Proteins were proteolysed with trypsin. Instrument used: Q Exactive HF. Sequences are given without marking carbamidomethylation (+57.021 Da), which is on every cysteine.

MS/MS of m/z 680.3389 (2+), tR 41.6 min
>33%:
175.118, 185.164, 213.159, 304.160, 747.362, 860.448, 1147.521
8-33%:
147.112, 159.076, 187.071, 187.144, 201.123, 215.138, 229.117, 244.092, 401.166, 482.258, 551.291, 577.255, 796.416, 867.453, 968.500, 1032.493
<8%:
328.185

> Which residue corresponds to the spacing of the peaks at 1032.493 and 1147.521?
Taking the difference yields 115.028, in agreement with aspartate (D), residue mass 115.027.

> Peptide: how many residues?
Number of residues: 13.

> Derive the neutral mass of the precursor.
1358.663 Da [(m/z − 1.00728) × 2].

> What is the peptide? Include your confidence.
VLDGDLGLTGDER
Reliability: 99%

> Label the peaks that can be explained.
internal TG (159.076) | y1 (175.118) | a2 (185.164) | internal LT-CO (187.144) | internal LD-CO (201.123) | b2 (213.159) | internal LT (215.138) | internal LD (229.117) | y2 (304.160) | b3 (328.185) | internal LDGD (401.166) | y5 (577.255) | y7 (747.362) | y8 (860.448) | y10 (1032.493) | y11 (1147.521)

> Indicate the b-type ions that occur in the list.
b2 and b3.

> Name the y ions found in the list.
y1, y2, y5, y7, y8, y10 and y11.

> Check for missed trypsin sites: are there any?
Zero missed sites.

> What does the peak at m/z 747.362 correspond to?
mz=747.362; ion=y7; description=the last 7 residues (GLTGDER), charge 1+